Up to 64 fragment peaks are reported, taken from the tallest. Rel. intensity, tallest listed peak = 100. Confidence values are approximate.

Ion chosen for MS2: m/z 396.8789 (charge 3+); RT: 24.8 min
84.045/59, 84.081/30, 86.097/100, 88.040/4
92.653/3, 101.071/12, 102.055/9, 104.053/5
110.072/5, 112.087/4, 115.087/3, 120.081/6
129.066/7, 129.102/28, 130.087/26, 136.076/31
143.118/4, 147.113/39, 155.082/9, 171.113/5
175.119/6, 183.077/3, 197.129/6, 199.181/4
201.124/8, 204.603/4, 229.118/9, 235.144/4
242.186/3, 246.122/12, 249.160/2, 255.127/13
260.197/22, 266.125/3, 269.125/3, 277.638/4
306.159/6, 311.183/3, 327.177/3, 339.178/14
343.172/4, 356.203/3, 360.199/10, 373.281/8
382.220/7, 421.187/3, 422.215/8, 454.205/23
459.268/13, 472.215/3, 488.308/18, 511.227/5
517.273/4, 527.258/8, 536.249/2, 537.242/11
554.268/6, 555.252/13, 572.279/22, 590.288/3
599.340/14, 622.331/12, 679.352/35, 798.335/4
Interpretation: EARDTQDLLK
Confidence: 99%
Mods: none
Calculated monoisotopic mass: 1187.6146 Da
Mass error: +0.2 ppm
Share of listed intensity explained: 58%
Cleavages seen: 5 of 9
Protein match: Periplakin (PPL, A0A671V0I1)
Protein's organism: Sparus aurata
Precursor neutral mass: 1187.615 Da
Stretches of unproven order: E1-D4, T5-Q6
Assignments:
* 147.113 = y1 +K
* 260.197 = y2 +L
* 373.281 = y3 +L
* 488.308 = y4 +D
* 472.215 = b4
* 129.102 = y1-H2O
* 130.087 = y1-NH3
* 242.186 = y2-H2O
* 599.340 = y5-NH3
* 183.077 = b2-H2O
* 339.178 = b3-H2O
* 454.205 = b4-H2O
* 555.252 = b5-H2O
* 798.335 = b7-H2O
* 102.055 = a1
* 343.172 = internal ARD
* 84.045 = imm(E-H2O)
* 84.081 = imm(K-NH3)
* 86.097 = imm(L/I)
* 88.040 = imm(D)
* 101.071 = imm(Q)
* 112.087 = imm(R-NH3)
Probably mixed in: LGYVNAR, charge 2, m/z 396.72; its peaks: b2 171.113, y1 175.119, y3 360.199, y4 459.268, y5 622.331, y6 679.352

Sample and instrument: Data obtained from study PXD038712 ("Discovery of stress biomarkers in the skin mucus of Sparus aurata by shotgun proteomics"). The sample was obtained from Sparus aurata. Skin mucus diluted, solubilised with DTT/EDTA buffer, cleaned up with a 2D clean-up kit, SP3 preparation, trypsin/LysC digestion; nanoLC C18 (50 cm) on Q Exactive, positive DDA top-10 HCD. The sample: material: skin mucus; treatment: hypoxia. The digest was prepared with trypsin. Acquisition instrument: Q Exactive.